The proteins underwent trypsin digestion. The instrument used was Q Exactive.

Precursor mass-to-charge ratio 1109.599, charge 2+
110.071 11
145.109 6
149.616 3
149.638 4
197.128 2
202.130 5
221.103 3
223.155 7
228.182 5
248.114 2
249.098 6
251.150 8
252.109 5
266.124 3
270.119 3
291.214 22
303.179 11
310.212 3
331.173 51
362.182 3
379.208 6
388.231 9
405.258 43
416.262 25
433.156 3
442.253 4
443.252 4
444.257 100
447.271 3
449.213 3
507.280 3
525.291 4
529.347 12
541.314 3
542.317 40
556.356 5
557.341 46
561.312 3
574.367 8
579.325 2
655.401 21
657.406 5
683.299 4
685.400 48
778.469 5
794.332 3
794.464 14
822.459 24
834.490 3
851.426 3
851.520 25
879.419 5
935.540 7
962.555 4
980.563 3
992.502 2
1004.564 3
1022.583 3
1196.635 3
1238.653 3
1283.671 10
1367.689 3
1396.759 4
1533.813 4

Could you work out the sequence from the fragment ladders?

The precursor at m/z 1109.599 with charge 2+ has a neutral mass of 2217.183 Da.

Stepping through the y ions from the C-terminus, beginning from water plus a proton (19.018):
y1 291.214: +272.196 = K(+144.10)
y2 405.258: +114.044 = N
y3 542.317: +137.059 = H
y4 655.401: +113.084 = L/I
y6 851.520: +196.119 = a mass that would fit P + V
y7 980.563: +129.043 = E
y9 1196.635: +216.072 = a mass that would fit D + T, or E + S
y10 1283.671: +87.036 = S
y11 1396.759: +113.088 = L/I
y12 1533.813: +137.054 = H
From the final y ion to the full peptide (MH+): 684.38 = an unread stretch

Reading from the N-terminal end, the b series starts at a proton (1.007):
b1 202.130: +201.123 = G with the terminal +144.10
b2 331.173: +129.043 = E
b3 444.257: +113.084 = L/I
b4 557.341: +113.084 = L/I
b5 685.400: +128.059 = Q
b6 822.459: +137.059 = H
b7 935.540: +113.081 = L/I
b8 1022.583: +87.043 = S
b10 1238.653: +216.070 = a mass that would fit D + T, or E + S
b11 1367.689: +129.036 = E

That gives (+144.10)-GELLQHLS[gap 216.070]E[gap 196.119]LHNK(+144.10); these steps do not settle the rest. Each L may be isoleucine.

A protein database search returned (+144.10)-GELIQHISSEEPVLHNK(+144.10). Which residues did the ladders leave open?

Gap 216.070 -> SE (216.075)
Gap 196.119 -> PV (196.121)
Peptide mass: 2217.200 Da (calculated).

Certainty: highly likely, 90%
Peak assignments: b3 at 444.257, b2 at 331.173, b5 at 685.400, b4 at 557.341, y2 at 405.258, y3 at 542.317, y6 at 851.520, a3 at 416.262, b6 at 822.459, y1 at 291.214, y4 at 655.401, a6 at 794.464, a4 at 529.347, immonium H at 110.071, a2 at 303.179, y10 at 1283.671, y2-NH3 at 388.231, internal HI at 251.150, internal HI-CO at 223.155, b7 at 935.540, internal IQH at 379.208, tag ion at 145.109, a5 at 657.406, b1 at 202.130, internal HN at 252.109, y3-NH3 at 525.291, y11 at 1396.759, y7-H2O at 962.555, y12 at 1533.813, internal PVLH at 447.271, b8 at 1022.583, internal QH at 266.124, internal PVL at 310.212, b10 at 1238.653, y6-NH3 at 834.490, y7 at 980.563, b11 at 1367.689, internal PVLHN at 561.312, y9 at 1196.635, internal SSEE at 433.156, b8-H2O at 1004.564, internal PV at 197.128